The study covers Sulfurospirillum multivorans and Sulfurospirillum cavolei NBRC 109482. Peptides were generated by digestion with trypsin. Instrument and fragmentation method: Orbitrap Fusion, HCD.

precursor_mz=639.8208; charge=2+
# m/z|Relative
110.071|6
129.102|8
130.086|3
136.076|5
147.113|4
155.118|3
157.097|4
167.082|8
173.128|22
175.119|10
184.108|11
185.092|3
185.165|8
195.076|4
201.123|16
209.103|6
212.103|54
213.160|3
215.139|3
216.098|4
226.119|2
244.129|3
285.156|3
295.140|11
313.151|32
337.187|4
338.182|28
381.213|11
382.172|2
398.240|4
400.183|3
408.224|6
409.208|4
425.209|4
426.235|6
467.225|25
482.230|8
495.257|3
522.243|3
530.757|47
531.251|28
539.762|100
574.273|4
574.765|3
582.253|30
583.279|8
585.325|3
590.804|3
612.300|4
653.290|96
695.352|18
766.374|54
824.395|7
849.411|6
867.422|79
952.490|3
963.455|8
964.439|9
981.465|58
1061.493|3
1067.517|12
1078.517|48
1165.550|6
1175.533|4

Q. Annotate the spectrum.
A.
- 175.119: y1 +R
- 338.182: y2 +Y
- 467.225: y3 +E
- 582.253: y4 +D
- 653.290: y5 +A
- 766.374: y6 +L
- 867.422: y7 +T
- 981.465: y8 +N
- 1078.517: y9 +P
- 539.762: y9^2+
- 1165.550: y10 +S
- 583.279: y10^2+
- 201.123: b2 +LS
- 849.411: y7-H2O
- 425.209: y7-H2O^2+
- 963.455: y8-H2O
- 964.439: y8-NH3
- 482.230: y8-H2O^2+
- 1061.493: y9-NH3
- 530.757: y9-H2O^2+
- 531.251: y9-NH3^2+
- 574.273: y10-H2O^2+
- 574.765: y10-NH3^2+
- 495.257: b5-H2O
- 173.128: a2
- 157.097: internal-SP-CO
- 167.082: internal-SP-H2O
- 184.108: internal-PN-CO
- 185.092: internal-SP
- 212.103: internal-PN
- 215.139: internal-TL
- 216.098: internal-NT
- 295.140: internal-PNT-H2O
- 313.151: internal-PNT
- 400.183: internal-SPNT
- 426.235: internal-PNTL
- 612.300: internal-PNTLAD
- 136.076: Y immonium

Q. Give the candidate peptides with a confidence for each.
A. LSPNTLADEYR
Estimated probability: 0.99
Probably co-isolated: VIDKEPFFER, 2+, precursor 640.34. Ions: b2 213.160, b5 585.325, y5 695.352, y6 824.395, y7 952.490, y8 1067.517